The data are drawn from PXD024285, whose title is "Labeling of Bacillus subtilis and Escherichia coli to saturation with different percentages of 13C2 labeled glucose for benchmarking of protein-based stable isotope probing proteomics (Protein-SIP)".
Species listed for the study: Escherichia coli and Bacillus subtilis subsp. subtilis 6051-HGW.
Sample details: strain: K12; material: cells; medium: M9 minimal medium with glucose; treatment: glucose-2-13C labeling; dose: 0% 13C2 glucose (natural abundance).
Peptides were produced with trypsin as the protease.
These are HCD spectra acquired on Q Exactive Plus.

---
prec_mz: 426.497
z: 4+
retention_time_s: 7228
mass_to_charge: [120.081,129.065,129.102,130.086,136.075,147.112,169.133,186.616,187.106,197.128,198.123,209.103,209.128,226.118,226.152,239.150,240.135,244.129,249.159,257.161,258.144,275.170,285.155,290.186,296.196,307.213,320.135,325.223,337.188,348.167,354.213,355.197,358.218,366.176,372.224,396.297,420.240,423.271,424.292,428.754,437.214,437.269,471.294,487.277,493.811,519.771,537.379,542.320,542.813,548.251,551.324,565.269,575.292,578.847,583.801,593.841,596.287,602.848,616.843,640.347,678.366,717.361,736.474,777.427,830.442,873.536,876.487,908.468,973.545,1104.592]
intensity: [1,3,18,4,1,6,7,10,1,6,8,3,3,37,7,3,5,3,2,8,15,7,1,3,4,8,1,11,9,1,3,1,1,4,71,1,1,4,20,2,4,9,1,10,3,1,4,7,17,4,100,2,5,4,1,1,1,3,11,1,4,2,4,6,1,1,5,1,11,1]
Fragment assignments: 551.324 -> b10^2, 372.224 -> y3, 226.118 -> int PQ, 424.292 -> b4, 129.102 -> y1-H2O, 542.813 -> b10-NH3^2, 258.144 -> y2-NH3, 325.223 -> b3, 616.843 -> b11^2, 186.616 -> y3^2, 437.269 -> b8^2, 198.123 -> int PQ-CO, 307.213 -> b3-H2O, 257.161 -> y2-H2O, 542.320 -> b10-H2O^2, 169.133 -> int PV-CO, 275.170 -> y2, 226.152 -> b2, 147.112 -> y1, 197.128 -> int PV, 575.292 -> y10-NH3^2, 296.196 -> int PVV, 437.214 -> int AHLD, 537.379 -> b5, 366.176 -> int HLD, 130.086 -> y1-NH3, 736.474 -> b7, 493.811 -> b9^2, 354.213 -> y3-H2O, 209.103 -> int AH, 209.128 -> b2-NH3, 717.361 -> y6, 428.754 -> b8-NH3^2, 471.294 -> y4, 396.297 -> a4, 355.197 -> y3-NH3, 830.442 -> y7, 640.347 -> y11^2, 519.771 -> y9^2, 873.536 -> b8, 583.801 -> y10^2
Putative IDs:
  KPVVLQAHLDMVPQK | firm
Mods: none
Bond coverage: 13 of 14
Organism: Escherichia coli
Residues the ladder does not order: K1-P2